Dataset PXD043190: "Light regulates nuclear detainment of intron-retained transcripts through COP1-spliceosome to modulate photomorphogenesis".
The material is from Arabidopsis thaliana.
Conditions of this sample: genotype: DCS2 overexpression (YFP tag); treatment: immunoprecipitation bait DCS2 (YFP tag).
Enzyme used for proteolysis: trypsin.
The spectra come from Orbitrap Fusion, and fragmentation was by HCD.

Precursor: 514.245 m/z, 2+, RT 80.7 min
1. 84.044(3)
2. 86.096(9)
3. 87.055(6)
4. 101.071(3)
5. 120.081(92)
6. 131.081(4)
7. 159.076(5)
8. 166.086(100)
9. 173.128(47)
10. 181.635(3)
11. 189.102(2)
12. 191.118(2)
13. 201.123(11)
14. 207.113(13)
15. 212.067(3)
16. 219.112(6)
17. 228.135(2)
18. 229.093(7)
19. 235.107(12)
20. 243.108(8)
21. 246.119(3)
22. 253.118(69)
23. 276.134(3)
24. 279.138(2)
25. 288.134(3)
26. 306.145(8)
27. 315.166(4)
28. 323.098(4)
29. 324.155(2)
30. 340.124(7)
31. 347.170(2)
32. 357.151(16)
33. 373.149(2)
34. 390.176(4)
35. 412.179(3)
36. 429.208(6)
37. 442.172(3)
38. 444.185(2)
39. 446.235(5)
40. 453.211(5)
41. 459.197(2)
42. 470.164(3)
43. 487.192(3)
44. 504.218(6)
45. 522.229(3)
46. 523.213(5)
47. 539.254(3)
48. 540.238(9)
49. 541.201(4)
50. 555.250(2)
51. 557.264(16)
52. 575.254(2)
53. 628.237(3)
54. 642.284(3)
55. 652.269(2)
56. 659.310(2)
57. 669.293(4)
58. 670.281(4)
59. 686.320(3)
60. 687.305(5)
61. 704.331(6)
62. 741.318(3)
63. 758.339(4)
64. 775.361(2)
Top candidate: SLNNQFASF
Chance of being right: 0.99
Modifications: none
Elemental formula: C46H66N12O15
Theoretical neutral mass: 1026.4771 Da
Cleavages seen: 7 of 8
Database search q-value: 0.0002
Protein match: Keratin, type II cytoskeletal 1 (KRT1, P04264)
Position in protein: 186-194
Protein's organism: Homo sapiens
Fragment ions:
1. 84.044(3) [imm Q-NH3]
2. 86.096(9) [imm L/I]
3. 87.055(6) [imm N]
4. 101.071(3) [imm Q]
5. 120.081(92) [imm F]
6. 131.081(4) [int AS-CO]
7. 159.076(5) [int AS]
8. 166.086(100) [y1]
9. 173.128(47) [a2]
10. 181.635(3) [none]
11. 189.102(2) [none]
12. 191.118(2) [int FA-CO]
13. 201.123(11) [b2]
14. 207.113(13) [none]
15. 212.067(3) [none]
16. 219.112(6) [int FA]
17. 228.135(2) [int LN]
18. 229.093(7) [int NN]
19. 235.107(12) [y2-H2O]
20. 243.108(8) [int NQ]
21. 246.119(3) [none]
22. 253.118(69) [y2]
23. 276.134(3) [int QF]
24. 279.138(2) [none]
25. 288.134(3) [none]
26. 306.145(8) [y3-H2O]
27. 315.166(4) [b3]
28. 323.098(4) [none]
29. 324.155(2) [y3]
30. 340.124(7) [none]
31. 347.170(2) [int QFA]
32. 357.151(16) [int NNQ]
33. 373.149(2) [none]
34. 390.176(4) [int NQF]
35. 412.179(3) [b4-NH3]
36. 429.208(6) [b4]
37. 442.172(3) [none]
38. 444.185(2) [none]
39. 446.235(5) [none]
40. 453.211(5) [y4-H2O]
41. 459.197(2) [none]
42. 470.164(3) [none]
43. 487.192(3) [none]
44. 504.218(6) [int NNQF]
45. 522.229(3) [none]
46. 523.213(5) [none]
47. 539.254(3) [b5-H2O]
48. 540.238(9) [b5-NH3]
49. 541.201(4) [none]
50. 555.250(2) [none]
51. 557.264(16) [b5]
52. 575.254(2) [none]
53. 628.237(3) [none]
54. 642.284(3) [none]
55. 652.269(2) [none]
56. 659.310(2) [none]
57. 669.293(4) [none]
58. 670.281(4) [none]
59. 686.320(3) [b6-H2O]
60. 687.305(5) [b6-NH3]
61. 704.331(6) [b6]
62. 741.318(3) [none]
63. 758.339(4) [b7-NH3]
64. 775.361(2) [none]